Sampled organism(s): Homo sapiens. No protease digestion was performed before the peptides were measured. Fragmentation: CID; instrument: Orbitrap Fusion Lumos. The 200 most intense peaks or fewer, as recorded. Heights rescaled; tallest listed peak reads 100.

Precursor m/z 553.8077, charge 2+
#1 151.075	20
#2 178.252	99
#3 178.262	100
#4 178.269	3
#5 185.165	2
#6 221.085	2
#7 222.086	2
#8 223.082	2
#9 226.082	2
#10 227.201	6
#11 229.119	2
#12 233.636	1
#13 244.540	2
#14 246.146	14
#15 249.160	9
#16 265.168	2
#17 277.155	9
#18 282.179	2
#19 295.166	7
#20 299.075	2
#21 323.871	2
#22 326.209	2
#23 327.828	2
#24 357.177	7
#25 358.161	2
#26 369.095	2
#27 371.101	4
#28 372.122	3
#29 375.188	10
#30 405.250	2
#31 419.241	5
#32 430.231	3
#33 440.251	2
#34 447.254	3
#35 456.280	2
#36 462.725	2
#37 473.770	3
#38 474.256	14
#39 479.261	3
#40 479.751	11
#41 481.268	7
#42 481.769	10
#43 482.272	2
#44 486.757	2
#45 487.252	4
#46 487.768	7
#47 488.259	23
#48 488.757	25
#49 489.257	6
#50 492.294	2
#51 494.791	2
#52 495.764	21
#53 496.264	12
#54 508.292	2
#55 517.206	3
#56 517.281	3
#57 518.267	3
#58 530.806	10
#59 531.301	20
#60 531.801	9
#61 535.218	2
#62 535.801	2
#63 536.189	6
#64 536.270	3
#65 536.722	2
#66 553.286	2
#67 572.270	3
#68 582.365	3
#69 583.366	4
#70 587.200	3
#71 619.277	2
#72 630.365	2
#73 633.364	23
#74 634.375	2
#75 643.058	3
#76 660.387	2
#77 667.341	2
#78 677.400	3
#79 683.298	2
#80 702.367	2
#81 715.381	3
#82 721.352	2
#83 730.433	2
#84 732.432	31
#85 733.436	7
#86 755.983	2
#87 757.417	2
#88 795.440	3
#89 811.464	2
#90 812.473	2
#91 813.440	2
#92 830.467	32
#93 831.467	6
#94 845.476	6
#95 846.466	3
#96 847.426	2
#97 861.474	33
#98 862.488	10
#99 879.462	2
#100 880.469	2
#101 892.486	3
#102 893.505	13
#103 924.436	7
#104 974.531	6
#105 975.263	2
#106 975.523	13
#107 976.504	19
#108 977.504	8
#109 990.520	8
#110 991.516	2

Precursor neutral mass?
1105.601 Da, the result of (m/z minus 1.00728) times 2.

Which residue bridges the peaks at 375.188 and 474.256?
The two peaks differ by 99.068; this matches valine (V), residue mass 99.068.

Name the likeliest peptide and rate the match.
YLKDIVENL (near certain)

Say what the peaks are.
y2-17 (229.12), y2 (246.15), a2 (249.16), b2 (277.16), y3-18 (357.18), y3-17 (358.16), y3 (375.19), b3 (405.25), KDIV internal (456.28), y4 (474.26), b8-18(2+) (479.26), b8-17(2+) (479.75), b8(2+) (488.26), b8(2+) M+1 (488.76), b8(2+) M+2 (489.26), b5 (633.36), y6 (702.37), b6 (732.43), b6 M+1 (733.44), y7-17 (813.44), y7 (830.47), y7 M+1 (831.47), b7 (861.47), b8 (975.52)

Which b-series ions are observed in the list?
b2, b3, b5, b6, b7 and b8.

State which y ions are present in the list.
y2, y3, y4, y6 and y7.